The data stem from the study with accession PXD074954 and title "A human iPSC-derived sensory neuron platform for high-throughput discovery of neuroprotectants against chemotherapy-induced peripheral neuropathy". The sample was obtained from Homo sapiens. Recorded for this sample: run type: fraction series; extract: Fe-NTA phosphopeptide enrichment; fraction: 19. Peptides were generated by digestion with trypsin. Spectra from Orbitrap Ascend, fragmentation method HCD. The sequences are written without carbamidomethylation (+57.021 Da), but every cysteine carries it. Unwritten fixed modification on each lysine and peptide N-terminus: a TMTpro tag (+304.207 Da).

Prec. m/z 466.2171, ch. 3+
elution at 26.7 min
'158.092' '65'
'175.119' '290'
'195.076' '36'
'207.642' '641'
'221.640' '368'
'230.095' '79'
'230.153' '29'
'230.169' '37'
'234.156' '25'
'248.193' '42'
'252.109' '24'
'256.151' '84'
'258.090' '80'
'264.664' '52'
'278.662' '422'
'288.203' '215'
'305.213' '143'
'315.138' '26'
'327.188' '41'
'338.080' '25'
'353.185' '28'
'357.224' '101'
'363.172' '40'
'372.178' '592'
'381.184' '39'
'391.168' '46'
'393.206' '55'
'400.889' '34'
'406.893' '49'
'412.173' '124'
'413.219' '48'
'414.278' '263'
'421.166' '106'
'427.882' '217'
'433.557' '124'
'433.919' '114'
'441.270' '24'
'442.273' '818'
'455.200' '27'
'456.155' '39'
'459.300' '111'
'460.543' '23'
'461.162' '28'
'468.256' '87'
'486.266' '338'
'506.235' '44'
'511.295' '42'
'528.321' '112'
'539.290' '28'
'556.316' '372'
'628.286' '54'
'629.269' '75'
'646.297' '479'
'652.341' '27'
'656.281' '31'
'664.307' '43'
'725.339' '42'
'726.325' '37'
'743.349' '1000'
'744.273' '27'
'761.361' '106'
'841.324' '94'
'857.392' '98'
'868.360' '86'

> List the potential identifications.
{"HNPCES[Phospho]LR": "99%"}

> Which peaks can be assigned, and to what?
743.349 [y6-H3PO4] | 442.273 [b1] | 372.178 [y6-H3PO4 2+] | 646.297 [y5-H3PO4] | 278.662 [b2 2+] | 556.316 [b2] | 221.640 [b1 2+] | 486.266 [y4-H3PO4] | 175.119 [y1] | 414.278 [a1] | 288.203 [y2] | 305.213 [tag ion] | 433.557 [parent-H3PO4 3+] | 528.321 [a2] | 421.166 [y6 2+] | 357.224 [y3-H3PO4] | 857.392 [y7-H3PO4] | 841.324 [y6] | 258.090 [int. PC] | 230.095 [int. PC-CO] | 158.092 [y1-NH3] | 506.235 [b6-H3PO4 2+] | 327.188 [b3 2+] | 539.290 [b2-NH3] | 455.200 [y3] | 744.273 [y5] | 460.543 [parent-NH3 3+]

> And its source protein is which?
Acid-sensing ion channel 1 (ASIC1, P78348), residues 494 to 501.

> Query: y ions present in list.
y1, y2, y3, y5 and y6.

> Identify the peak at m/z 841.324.
Ion y6 is the peak at m/z 841.324: the last 6 residues (PCESLR), charge 1+.